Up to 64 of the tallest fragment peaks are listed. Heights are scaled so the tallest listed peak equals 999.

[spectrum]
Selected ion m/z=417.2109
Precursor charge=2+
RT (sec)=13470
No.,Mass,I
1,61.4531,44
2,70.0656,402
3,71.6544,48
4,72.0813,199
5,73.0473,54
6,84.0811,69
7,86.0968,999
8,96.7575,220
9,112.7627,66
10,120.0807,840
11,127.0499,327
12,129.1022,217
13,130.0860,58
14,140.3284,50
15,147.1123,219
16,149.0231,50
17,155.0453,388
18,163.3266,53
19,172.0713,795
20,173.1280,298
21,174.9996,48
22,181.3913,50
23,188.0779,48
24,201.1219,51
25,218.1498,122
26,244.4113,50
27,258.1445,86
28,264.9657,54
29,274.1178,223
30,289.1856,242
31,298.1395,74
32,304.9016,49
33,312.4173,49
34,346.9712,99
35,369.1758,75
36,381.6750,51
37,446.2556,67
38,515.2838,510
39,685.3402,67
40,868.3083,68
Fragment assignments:
- 147.1123: y1+ +K
- 218.1498: y2+ +A
- 289.1856: y3+ +A
- 515.2838: y5+ +PE
- 258.1445: y5++
- 172.0713: b2+ +GN
- 129.1022: y1-H2O+
- 130.0860: y1-NH3+
- 201.1219: y2-NH3+
- 155.0453: b2-NH3+
- 298.1395: internal-PEA
- 369.1758: internal-PEAA
- 70.0656: imm(P)
- 84.0811: imm(K-NH3)
- 120.0807: imm(F)
Best hit: GNFPEAAK
ID confidence: high
Lower-ranked matches: none in contention
PTMs: none
Monoisotopic mass: 832.4079 Da
Precursor error: -0.8 ppm
Backbone bonds with an ion: 5 of 7
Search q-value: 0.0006
Source protein: Clathrin heavy chain (TRIADDRAFT_51044, B3SAN9)
Observed mass: 832.407 Da
Order not fixed by the main ion series: G1-N2, P4-E5

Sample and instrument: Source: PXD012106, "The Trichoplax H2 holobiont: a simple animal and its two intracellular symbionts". Organism(s): Trichoplax sp. H2. Sample conditions: material: whole animals. Digest: trypsin. Instrument used: Q Exactive. Fragmentation used: HCD.